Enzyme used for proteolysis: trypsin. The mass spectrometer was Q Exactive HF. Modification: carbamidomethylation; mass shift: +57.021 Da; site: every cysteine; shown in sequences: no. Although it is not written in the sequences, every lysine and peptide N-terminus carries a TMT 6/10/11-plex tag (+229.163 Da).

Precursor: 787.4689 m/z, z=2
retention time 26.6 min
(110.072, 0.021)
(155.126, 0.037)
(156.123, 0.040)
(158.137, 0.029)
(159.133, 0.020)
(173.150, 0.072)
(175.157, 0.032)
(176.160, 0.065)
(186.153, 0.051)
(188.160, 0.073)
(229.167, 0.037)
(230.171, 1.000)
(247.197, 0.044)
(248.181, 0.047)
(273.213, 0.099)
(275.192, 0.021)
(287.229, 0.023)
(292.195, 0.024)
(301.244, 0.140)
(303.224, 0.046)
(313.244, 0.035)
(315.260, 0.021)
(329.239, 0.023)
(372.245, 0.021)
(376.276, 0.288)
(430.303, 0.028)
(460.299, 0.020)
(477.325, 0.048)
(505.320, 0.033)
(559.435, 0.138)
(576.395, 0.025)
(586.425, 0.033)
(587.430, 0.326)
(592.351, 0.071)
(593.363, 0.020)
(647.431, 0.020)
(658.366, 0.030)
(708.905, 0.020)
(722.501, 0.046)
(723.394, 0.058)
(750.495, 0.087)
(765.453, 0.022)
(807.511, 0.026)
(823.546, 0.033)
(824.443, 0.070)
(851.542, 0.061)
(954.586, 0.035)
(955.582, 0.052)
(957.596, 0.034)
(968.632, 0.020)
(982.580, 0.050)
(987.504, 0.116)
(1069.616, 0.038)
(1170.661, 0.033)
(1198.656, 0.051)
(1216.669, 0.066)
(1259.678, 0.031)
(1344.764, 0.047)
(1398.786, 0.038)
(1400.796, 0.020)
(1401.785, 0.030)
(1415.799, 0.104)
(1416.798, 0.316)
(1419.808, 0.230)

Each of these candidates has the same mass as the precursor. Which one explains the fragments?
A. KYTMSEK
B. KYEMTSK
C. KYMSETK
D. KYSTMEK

The peptide is KYTMSEK (A). The b and y ion matches total 12 for A, 6 for B, 7 for C and 8 for D.

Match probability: 99%
Marked peaks: 230.171 -> tag ion | 376.276 -> y1 | 505.320 -> y2 | 559.435 -> a1 | 587.430 -> b1 | 592.351 -> y3 | 722.501 -> a2 | 723.394 -> y4 | 750.495 -> b2 | 823.546 -> a3 | 824.443 -> y5 | 851.542 -> b3 | 954.586 -> a4 | 982.580 -> b4 | 987.504 -> y6 | 1069.616 -> b5 | 1170.661 -> a6 | 1198.656 -> b6